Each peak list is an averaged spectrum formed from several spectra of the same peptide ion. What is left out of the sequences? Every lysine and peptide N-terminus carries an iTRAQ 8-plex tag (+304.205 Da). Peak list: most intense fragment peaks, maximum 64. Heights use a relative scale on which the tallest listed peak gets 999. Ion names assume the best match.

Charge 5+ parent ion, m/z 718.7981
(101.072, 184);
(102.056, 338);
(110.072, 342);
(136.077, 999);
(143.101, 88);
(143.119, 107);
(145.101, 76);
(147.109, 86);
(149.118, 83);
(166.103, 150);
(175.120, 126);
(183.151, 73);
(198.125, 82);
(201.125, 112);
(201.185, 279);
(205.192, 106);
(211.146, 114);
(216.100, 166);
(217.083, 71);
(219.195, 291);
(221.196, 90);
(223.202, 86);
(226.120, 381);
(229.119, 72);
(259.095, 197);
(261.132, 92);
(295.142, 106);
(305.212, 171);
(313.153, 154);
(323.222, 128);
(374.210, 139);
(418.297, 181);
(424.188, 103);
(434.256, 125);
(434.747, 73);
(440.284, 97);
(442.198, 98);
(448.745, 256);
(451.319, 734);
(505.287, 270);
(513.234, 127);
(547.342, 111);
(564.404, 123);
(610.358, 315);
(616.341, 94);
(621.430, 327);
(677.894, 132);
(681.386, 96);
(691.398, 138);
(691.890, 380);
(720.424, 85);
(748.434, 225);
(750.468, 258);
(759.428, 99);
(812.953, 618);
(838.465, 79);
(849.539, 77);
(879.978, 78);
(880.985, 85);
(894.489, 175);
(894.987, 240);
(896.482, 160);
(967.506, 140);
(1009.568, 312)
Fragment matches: 451.319 (y1 +K) | 564.404 (y2 +L) | 621.430 (y3 +G) | 750.468 (y4 +E) | 849.539 (y5 +V) | 681.386 (y10^2) | 434.256 (b1 +E) | 547.342 (b2 +L) | 759.428 (b4 +PD) | 896.482 (b5 +H) | 448.745 (b5^2) | 1009.568 (b6 +L) | 505.287 (b6^2) | 610.358 (b8^2 +PL) | 691.890 (b9^2 +Y) | 748.434 (b10^2 +L) | 812.953 (b11^2 +E) | 894.489 (b12^2 +Y) | 183.151 (int. LP-28) | 198.125 (int. PQ-28) | 201.125 (int. LS) | 211.146 (int. LP) | 216.100 (int. SQ) | 217.083 (int. SE) | 226.120 (int. PQ) | 229.119 (int. VE) | 295.142 (int. PQS-18) | 313.153 (int. PQS) | 374.210 (int. PLY) | 442.198 (int. PQSE) | 513.234 (int. PQSEA) | 616.341 (int. PLYLE) | 101.072 (imm(Q)) | 102.056 (imm(E)) | 110.072 (imm(H)) | 136.077 (imm(Y)) | 305.212 (intact tag) | 894.987 (b12^2 M+1)
Peptide call: ELPDHLPLYLEYLSQLPQSEAVEGLK
Probability correct: 0.99
Modifications: only the fixed ones; Chemical formula: C151[13C]14H261N37[15N]2O49; Calculated monoisotopic mass: 3588.9541 Da; Matched intensity: 73%; Backbone bonds with an ion: 16 of 25; Residues the ladder does not order: P3-D4, P7-L8, L13-L16, P17-A21

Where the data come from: The sample material stems from Escherichia coli. Ion dissociation was performed by HCD.